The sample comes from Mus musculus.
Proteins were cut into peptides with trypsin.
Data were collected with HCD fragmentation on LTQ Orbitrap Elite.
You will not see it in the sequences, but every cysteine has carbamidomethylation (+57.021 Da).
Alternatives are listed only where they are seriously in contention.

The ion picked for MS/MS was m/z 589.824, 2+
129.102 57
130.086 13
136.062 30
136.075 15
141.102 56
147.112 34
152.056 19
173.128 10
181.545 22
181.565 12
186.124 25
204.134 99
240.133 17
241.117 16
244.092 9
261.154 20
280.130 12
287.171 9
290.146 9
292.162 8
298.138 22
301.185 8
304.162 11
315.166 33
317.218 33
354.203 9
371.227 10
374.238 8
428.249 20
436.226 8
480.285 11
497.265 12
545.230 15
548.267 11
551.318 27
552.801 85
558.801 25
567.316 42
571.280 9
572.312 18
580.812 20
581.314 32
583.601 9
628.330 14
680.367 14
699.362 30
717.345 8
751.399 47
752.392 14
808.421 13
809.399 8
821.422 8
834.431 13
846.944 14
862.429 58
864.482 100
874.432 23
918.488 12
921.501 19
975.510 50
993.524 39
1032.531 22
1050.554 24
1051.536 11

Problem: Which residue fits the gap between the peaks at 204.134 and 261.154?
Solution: The gap amounts to 57.020; the matching residue is glycine (G) at residue mass 57.021.

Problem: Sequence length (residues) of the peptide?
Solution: Peptide length = 11 residues.

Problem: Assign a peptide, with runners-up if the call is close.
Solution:
1. KEIAEAYLGGK: 99%

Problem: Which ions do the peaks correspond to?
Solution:
- 204.134: y2
- 129.102: y1-H2O
- 975.510: b9
- 147.112: y1
- 581.314: precursor-NH3++
- 186.124: y2-H2O
- 1032.531: b10
- 580.812: precursor-H2O++
- 261.154: y3
- 921.501: y9
- 240.133: b2-H2O
- 241.117: b2-NH3
- 136.075: Imm-Y
- 808.421: y8
- 130.086: y1-NH3
- 918.488: b8
- 371.227: b3
- 354.203: b3-NH3
- 374.238: y4